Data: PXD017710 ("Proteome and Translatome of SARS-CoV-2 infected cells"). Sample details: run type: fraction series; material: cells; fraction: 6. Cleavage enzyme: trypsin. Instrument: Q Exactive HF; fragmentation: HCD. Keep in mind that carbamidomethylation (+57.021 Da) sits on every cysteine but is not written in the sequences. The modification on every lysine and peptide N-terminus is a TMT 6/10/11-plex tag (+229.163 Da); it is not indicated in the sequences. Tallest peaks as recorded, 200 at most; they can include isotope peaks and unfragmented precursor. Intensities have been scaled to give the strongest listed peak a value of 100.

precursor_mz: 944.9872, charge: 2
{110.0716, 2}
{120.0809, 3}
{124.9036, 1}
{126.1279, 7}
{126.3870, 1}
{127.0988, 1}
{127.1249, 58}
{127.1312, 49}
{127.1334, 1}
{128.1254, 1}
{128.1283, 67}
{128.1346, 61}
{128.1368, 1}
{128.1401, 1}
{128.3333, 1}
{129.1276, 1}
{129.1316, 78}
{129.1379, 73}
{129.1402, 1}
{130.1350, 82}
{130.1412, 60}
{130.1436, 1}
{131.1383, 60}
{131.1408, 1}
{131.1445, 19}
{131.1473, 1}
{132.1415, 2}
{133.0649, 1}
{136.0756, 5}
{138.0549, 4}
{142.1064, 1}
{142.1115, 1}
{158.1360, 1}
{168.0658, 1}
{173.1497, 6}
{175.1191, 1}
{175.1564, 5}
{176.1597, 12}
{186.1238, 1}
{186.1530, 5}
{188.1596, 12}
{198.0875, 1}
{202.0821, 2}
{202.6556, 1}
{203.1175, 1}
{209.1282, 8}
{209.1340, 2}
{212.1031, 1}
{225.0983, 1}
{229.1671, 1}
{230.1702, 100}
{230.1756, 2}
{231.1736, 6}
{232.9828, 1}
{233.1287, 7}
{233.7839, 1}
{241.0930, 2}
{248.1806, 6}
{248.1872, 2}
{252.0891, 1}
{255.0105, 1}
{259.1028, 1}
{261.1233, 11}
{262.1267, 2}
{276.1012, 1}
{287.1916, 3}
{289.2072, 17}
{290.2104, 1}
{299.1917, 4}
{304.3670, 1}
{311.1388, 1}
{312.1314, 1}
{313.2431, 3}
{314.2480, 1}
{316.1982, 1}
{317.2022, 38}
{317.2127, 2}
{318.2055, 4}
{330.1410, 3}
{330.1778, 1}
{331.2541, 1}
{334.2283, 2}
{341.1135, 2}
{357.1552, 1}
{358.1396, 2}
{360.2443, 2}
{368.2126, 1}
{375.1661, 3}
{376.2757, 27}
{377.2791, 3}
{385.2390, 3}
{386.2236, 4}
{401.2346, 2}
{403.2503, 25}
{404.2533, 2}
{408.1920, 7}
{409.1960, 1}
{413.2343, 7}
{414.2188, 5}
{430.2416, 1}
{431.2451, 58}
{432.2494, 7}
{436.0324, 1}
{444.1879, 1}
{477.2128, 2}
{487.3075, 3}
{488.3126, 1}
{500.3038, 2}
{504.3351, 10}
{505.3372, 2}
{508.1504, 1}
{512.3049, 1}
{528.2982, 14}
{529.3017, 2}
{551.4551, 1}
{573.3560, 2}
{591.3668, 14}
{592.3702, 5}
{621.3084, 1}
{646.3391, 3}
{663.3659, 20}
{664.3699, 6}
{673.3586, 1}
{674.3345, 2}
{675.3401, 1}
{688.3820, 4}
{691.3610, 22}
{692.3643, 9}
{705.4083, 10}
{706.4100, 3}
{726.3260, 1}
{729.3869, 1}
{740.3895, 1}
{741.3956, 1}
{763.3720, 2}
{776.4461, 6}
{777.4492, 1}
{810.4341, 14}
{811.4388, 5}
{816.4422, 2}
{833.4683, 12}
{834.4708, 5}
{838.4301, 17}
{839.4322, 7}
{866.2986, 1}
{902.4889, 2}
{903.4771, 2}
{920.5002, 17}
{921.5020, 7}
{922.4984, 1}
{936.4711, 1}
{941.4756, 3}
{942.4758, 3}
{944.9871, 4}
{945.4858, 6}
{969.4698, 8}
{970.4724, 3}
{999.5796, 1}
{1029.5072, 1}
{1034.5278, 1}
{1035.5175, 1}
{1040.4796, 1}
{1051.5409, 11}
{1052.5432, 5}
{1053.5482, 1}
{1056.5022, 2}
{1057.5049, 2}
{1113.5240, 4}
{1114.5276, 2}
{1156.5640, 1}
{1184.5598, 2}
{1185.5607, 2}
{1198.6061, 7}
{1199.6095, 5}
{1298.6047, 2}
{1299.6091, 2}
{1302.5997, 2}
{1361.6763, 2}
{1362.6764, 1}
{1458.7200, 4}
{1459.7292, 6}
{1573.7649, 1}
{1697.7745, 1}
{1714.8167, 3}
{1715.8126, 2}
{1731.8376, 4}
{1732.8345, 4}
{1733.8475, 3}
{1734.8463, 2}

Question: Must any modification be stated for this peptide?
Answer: No modifications to list.

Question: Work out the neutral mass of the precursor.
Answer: Multiplying (m/z − 1.00728) by 2 gives a neutral mass of 1887.960 Da.

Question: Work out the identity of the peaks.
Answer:
376.2757,y1+
504.3351,y2+
591.3668,y3+
705.4083,y4+
776.4461,y5+
833.4683,y6+
920.5002,y7+
1051.5409,y8+
1198.6061,y9+
1361.6763,y10+
1458.7200,y11+
317.2022,b1+
431.2451,b2+
528.2982,b3+
691.3610,b4+
838.4301,b5+
969.4698,b6+
1056.5022,b7+
1113.5240,b8+
1184.5598,b9+
1298.6047,b10+
487.3075,y2-NH3+
573.3560,y3-H2O+
688.3820,y4-NH3+
816.4422,y6-NH3+
902.4889,y7-H2O+
903.4771,y7-NH3+
413.2343,b2-H2O+
414.2188,b2-NH3+
674.3345,b4-NH3+
289.2072,a1+
403.2503,a2+
500.3038,a3+
663.3659,a4+
810.4341,a5+
941.4756,a6+
1156.5640,a9+
936.4711,p-NH3++
944.9871,p++
202.0821,int NS
212.1031,int NP
233.1287,int PY-CO
261.1233,int PY
276.1012,int MSG
311.1388,int YF
312.1314,int NSQ-H2O
330.1410,int NSQ
375.1661,int NPY
408.1920,int PYF
120.0809,F immonium
136.0756,Y immonium
230.1702,tag ion
126.1279,reporter ion
127.1249,reporter ion
127.1312,reporter ion
127.1334,reporter ion
128.1254,reporter ion
128.1283,reporter ion
128.1346,reporter ion
128.1368,reporter ion
128.1401,reporter ion
129.1276,reporter ion
129.1316,reporter ion
129.1379,reporter ion
129.1402,reporter ion
130.1350,reporter ion
130.1412,reporter ion
130.1436,reporter ion
131.1383,reporter ion
131.1408,reporter ion
131.1445,reporter ion
131.1473,reporter ion
231.1736,tag ion isotope
262.1267,int PY isotope
290.2104,a1+ isotope
318.2055,b1+ isotope
377.2791,y1+ isotope
404.2533,a2+ isotope
409.1960,int PYF isotope
432.2494,b2+ isotope
488.3126,y2-NH3+ isotope
505.3372,y2+ isotope
529.3017,b3+ isotope
592.3702,y3+ isotope
664.3699,a4+ isotope
675.3401,b4-NH3+ isotope
692.3643,b4+ isotope
706.4100,y4+ isotope
777.4492,y5+ isotope
811.4388,a5+ isotope
834.4708,y6+ isotope
839.4322,b5+ isotope
921.5020,y7+ isotope
922.4984,y7+ 2nd isotope
942.4758,a6+ isotope
945.4858,p++ isotope
970.4724,b6+ isotope
1052.5432,y8+ isotope
1053.5482,y8+ 2nd isotope
1057.5049,b7+ isotope
1114.5276,b8+ isotope
1185.5607,b9+ isotope
1199.6095,y9+ isotope
1299.6091,b10+ isotope
1362.6764,y10+ isotope
1459.7292,y11+ isotope

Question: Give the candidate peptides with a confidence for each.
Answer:
  SNPYFMSGANSQK | 99%

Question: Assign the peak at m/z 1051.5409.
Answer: m/z 1051.5409, ion y8+, the last 8 residues (MSGANSQK), charge 1+.

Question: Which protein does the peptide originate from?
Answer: Solute carrier family 15 member 1 (SLC15A1, P46059), residues 694 to 706.

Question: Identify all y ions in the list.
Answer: y1, y2, y3, y4, y5, y6, y7, y8, y9, y10 and y11.